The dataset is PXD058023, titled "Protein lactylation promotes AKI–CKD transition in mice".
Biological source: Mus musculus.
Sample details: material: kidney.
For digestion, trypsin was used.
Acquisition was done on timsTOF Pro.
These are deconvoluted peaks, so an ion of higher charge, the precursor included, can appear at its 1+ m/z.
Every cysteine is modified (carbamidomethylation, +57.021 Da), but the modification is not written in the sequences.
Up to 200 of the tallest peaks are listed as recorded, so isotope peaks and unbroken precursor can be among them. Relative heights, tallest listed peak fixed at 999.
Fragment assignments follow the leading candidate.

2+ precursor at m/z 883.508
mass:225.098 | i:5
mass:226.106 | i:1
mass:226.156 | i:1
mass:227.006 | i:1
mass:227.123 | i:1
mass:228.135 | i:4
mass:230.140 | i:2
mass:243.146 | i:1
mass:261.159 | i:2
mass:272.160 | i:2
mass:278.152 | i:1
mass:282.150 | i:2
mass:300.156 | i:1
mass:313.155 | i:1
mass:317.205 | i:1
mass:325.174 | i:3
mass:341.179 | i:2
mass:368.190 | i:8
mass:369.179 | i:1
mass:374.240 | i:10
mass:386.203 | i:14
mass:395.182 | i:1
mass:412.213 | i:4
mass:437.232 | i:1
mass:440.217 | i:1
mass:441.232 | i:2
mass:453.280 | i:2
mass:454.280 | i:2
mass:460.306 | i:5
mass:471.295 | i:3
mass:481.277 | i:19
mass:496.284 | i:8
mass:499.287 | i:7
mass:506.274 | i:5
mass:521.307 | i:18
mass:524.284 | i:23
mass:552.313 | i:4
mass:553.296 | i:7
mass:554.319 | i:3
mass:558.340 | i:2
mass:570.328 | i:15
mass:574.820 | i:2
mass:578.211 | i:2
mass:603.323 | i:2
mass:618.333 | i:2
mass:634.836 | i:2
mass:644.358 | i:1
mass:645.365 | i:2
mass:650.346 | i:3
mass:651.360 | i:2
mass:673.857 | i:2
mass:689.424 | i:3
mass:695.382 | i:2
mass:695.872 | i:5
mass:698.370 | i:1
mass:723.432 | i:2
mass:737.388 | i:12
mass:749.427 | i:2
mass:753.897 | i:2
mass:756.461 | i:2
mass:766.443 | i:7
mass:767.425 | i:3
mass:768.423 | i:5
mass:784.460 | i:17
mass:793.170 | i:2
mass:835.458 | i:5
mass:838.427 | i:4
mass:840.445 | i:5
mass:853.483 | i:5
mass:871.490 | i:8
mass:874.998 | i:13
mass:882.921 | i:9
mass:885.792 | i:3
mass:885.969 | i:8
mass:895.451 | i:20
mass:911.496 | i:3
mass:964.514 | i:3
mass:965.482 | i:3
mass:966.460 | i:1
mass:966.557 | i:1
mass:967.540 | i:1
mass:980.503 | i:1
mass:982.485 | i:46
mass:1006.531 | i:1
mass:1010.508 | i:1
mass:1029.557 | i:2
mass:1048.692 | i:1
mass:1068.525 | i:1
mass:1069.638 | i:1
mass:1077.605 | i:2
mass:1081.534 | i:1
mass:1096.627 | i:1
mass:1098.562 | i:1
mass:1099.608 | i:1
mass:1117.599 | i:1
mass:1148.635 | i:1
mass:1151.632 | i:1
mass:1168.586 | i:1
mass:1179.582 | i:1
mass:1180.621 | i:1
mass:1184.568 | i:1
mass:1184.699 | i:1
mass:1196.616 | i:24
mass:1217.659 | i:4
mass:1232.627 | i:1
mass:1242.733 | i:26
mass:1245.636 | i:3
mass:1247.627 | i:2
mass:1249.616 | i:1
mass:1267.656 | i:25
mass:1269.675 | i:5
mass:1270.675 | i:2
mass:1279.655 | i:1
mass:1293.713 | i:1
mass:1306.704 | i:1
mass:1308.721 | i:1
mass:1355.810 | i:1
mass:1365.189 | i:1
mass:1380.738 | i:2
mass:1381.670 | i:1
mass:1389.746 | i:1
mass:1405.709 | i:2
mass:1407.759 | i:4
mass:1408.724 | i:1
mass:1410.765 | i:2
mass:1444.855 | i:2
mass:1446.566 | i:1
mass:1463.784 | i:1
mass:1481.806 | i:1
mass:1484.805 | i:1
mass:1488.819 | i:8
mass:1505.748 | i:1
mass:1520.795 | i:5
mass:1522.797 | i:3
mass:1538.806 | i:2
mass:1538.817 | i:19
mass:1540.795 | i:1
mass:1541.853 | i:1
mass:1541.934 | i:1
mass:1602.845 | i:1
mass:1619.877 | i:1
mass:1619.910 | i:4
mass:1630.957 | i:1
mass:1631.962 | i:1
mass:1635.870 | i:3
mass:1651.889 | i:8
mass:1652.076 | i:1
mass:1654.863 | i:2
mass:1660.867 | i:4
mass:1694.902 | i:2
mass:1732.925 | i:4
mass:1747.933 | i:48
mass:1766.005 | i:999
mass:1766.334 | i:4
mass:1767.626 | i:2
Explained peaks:
| m/z | ion |
|---|---|
| 1242.733 | y11 |
| 1355.810 | y12 +L |
| 1541.934 | y14 +VS |
| 225.098 | b2 +HS |
| 524.284 | b5 +VSL |
| 749.427 | b7 +PK |
| 496.284 | b9^2+ +EL |
| 767.425 | b15^2+ |
| 506.274 | b5-H2O |
| 603.323 | b6-H2O |
| 874.998 | parent-NH3^2+ |
| 1766.005 | parent |
Proposed peptides:
- HSVSLPKELASATVIK(hib), very low